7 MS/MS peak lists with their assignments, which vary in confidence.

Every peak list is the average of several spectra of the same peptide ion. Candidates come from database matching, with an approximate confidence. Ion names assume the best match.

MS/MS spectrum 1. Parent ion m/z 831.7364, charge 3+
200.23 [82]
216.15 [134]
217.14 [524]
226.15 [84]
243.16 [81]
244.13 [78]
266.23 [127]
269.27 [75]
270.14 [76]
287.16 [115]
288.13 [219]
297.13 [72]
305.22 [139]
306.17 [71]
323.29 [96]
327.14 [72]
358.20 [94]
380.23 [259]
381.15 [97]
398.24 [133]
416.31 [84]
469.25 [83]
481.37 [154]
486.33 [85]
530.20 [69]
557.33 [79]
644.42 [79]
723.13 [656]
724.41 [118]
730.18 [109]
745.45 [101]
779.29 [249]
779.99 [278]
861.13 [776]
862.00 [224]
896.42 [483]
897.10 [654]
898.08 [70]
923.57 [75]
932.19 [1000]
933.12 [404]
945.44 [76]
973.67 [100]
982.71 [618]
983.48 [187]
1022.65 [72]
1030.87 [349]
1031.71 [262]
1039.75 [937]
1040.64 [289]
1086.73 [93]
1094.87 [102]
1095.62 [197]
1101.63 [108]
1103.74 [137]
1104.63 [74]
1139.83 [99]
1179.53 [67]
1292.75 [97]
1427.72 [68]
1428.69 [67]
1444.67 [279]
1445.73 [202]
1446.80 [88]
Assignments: y2 +L[Label:13C(6)]K at 266.23, y3 +G at 323.29, y4 +G at 380.23, y5 +T at 481.37, y6 +Y at 644.42, y7 +T at 745.45, y9 +AE at 945.44, y10 +R at 1101.63, y14 at 1444.67, y14++ at 723.13, y15++ +I at 779.29, y16++ +Y at 861.13, y17++ +A at 896.42, y18++ +A at 932.19, y19++ +T at 982.71, y20++ +N at 1039.75, y21++ +Q at 1103.74, b2 +TD at 217.14, b3 +A at 288.13, b4 +Q at 416.31, b5 +N at 530.20, y3-H2O at 305.22, y14-NH3 at 1427.72, y19-H2O++ at 973.67, b3-H2O at 270.14, b4-H2O at 398.24, y14-NH3 isotope at 1428.69, y14 isotope at 1445.73
Candidate sequences:
1) TDAQNTAAYIGNGDRAETYTGGL[Label:13C(6)]K (prob. 99%)
Backbone bonds with an ion: 17 of 23
Organism: Escherichia coli

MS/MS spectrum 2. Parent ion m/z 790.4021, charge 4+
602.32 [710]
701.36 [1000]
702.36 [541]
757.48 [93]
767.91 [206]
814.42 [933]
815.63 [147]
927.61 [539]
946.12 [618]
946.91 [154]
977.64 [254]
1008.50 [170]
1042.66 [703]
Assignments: y4 at 602.32, y5 +V at 701.36, y7 +LL at 927.61, y8 +D at 1042.66, y25+++ at 977.64, b7 at 757.48, b14++ at 767.91, b17++ +QID at 946.12, b8 or y6 at 814.42, y5 isotope at 702.36
Candidate sequences:
1) VENNNVSGQNHDPEQIDLIDLLVQLWR (prob. 90%)
Backbone bonds with an ion: 8 of 26
Organism: Escherichia coli

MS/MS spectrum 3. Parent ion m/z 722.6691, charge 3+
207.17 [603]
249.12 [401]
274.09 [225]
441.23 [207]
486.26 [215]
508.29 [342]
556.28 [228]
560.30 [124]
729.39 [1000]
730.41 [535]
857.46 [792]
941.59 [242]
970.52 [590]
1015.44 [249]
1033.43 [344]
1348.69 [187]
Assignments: y6 at 729.39, y7 +Q at 857.46, y8 +L at 970.52, y8++ at 486.26, y11 +SQY at 1348.69, b9 at 1033.43, b9-H2O at 1015.44, a2 at 207.17, b5 or b9-H2O++ at 508.29, y6 isotope at 730.41
Candidate sequences:
1) YASGEYFSQYLQGNWQPK (prob. 90%)
Backbone bonds with an ion: 5 of 17
Organism: Escherichia coli

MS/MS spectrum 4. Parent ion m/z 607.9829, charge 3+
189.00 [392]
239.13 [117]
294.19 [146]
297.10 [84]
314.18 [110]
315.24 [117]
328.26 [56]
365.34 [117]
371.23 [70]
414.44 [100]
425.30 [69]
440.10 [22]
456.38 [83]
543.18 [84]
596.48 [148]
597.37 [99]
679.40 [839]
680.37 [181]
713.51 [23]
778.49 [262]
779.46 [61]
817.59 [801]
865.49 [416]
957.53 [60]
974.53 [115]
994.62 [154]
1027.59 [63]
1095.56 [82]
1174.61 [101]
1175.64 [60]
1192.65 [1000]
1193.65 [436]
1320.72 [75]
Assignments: y2 +FK at 294.19, y3 +A at 365.34, y5++ +LN at 297.10, y6 +S at 679.40, y7 +V at 778.49, y8 +S at 865.49, y9 +E at 994.62, y10 +T at 1095.56, y11 +P at 1192.65, y12 +K at 1320.72, y15++ +ANQ at 817.59, b2 +ST at 189.00, b9 at 957.53, y11-H2O at 1174.61, b10-NH3 at 1027.59, y6 isotope at 680.37, y7 isotope at 779.46, y11 isotope at 1193.65
Candidate sequences:
1) STANQKPTESVSLNAFK (prob. 99%)
Backbone bonds with an ion: 11 of 16
Organism: Escherichia coli

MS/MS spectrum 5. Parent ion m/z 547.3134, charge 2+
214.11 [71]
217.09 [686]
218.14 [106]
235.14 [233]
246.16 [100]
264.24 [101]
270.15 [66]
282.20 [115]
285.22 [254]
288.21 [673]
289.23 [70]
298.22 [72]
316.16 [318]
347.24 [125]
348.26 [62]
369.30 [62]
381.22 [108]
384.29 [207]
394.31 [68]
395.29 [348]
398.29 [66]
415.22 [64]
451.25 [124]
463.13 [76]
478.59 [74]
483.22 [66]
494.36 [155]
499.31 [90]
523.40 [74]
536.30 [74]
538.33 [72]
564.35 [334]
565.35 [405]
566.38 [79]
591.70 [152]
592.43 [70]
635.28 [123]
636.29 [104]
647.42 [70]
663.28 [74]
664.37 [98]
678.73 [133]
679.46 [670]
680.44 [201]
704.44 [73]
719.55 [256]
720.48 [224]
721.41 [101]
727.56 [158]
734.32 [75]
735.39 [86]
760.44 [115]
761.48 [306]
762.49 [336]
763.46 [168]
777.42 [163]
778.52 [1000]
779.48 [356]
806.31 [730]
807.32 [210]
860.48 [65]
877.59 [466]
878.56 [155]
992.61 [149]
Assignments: y3 +L[Label:13C(6)]EK at 395.29, y4 +V at 494.36, y5 +A at 565.35, y6 +N at 679.46, y7 +V at 778.52, y8 +V at 877.59, y9 +D at 992.61, b2 +TD at 217.09, b3 +V at 316.16, b4 +V at 415.22, y7-NH3 at 761.48, y8-NH3 at 860.48, b3-H2O at 298.22, a3 at 288.21, precursor-H2O++ at 538.33, y5 isotope at 566.38, y6 isotope at 680.44, y7 isotope at 779.48, y8 isotope at 878.56
Candidate sequences:
1) TDVVNAVL[Label:13C(6)]EK (prob. 99%)
Backbone bonds with an ion: 7 of 9
Organism: Escherichia coli

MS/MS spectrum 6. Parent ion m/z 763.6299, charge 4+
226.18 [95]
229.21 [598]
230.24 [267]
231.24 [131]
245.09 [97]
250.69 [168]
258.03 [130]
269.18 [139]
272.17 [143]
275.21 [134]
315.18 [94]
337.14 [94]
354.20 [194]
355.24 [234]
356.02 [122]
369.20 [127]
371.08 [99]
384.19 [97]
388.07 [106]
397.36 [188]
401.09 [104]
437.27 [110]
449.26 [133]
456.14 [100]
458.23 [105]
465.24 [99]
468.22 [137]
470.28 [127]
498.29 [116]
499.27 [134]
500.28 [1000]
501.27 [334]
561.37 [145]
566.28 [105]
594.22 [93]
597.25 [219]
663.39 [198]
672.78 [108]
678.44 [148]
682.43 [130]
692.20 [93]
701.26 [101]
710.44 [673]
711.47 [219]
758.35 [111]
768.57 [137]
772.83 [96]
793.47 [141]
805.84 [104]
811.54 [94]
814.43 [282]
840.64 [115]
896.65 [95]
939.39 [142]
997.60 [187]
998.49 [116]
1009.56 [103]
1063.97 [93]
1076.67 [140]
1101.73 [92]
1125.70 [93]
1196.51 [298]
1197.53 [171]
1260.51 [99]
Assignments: y2 +QK at 275.21, y4 +PQ at 500.28, y4++ at 250.69, y6 +PI at 710.44, y9 +TGE at 997.60, b5 at 468.22, b6 +E at 597.25, b8 +IT at 811.54, b9 +Q at 939.39, b12 +GEA at 1196.51, b15++ +WLD at 805.84, y4 isotope at 501.27, y6 isotope at 711.47, y9 isotope at 998.49, b12 isotope at 1197.53
Candidate sequences:
1) VPVDGEITQGEAWLDEAMLTGEPIPQQK (prob. 90%)
Backbone bonds with an ion: 10 of 27
Organism: Escherichia coli

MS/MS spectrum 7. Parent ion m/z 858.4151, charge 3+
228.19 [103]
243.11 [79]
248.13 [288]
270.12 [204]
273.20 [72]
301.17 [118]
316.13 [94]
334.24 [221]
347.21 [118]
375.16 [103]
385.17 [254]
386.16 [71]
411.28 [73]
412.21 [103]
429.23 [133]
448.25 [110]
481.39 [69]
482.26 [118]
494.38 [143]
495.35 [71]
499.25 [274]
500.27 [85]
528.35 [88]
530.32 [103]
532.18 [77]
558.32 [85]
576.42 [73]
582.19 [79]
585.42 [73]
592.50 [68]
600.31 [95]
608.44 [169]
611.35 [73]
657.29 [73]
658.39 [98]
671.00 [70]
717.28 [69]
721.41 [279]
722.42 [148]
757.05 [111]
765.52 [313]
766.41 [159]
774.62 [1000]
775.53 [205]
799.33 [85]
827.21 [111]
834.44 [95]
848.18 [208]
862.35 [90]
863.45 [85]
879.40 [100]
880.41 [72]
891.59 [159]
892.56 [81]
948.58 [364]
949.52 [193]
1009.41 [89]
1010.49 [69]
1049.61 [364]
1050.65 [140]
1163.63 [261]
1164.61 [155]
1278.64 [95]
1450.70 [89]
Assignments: y2 +TK at 248.13, y3 +V at 347.21, y4 +F at 494.38, y5 +N at 608.44, y6 +L at 721.41, y7 +I at 834.44, y8 +G at 891.59, y9 +G at 948.58, y10 +T at 1049.61, y11 +N at 1163.63, y11++ at 582.19, y12 +N[Deamidated] at 1278.64, y14 +GD at 1450.70, y15++ +P at 774.62, y16++ +F at 848.18, b7 at 879.40, y15-H2O++ at 765.52, b3-H2O at 334.24, b7-NH3 at 862.35, b8-NH3 at 1009.41, y6 isotope at 722.42, b7 isotope at 880.41, y8 isotope at 892.56, y9 isotope at 949.52, b8-NH3 isotope at 1010.49, y10 isotope at 1050.65, y11 isotope at 1164.61
Candidate sequences:
1) YSTVQNWFPGDN[Deamidated]NTGGILNFVTK (prob. 50%)
2) YSTVQNWFPGDNN[Deamidated]TGGILNFVTK (prob. 45%)
Organism: Escherichia coli

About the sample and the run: The origin of the sample is Escherichia coli. Peptides were fragmented with HCD. Low-resolution MS/MS; allow 0.5 m/z on fragment masses.